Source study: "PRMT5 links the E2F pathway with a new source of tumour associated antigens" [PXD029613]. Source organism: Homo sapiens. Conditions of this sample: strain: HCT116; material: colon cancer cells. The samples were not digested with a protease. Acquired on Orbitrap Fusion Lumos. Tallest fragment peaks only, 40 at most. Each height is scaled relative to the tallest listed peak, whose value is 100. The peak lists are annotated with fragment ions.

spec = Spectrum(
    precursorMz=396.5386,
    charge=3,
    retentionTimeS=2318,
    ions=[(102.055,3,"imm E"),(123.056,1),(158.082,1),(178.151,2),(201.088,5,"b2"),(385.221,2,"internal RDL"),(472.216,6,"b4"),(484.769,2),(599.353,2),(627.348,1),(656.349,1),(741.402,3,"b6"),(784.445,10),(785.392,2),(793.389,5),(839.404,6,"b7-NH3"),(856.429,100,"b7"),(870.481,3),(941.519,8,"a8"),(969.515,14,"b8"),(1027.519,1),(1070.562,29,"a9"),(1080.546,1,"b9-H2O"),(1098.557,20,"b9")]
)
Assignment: AERDLRDIEA (0.99)
Modifications: none | Elemental formula: C48H82N16O19 | Monoisotopic mass: 1186.5942 Da | Error: -0.2 ppm | Explained intensity: 87% | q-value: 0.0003 | Source protein: Protein strawberry notch homolog 2 (SBNO2, Q9Y2G9) | Neutral mass: 1186.594 Da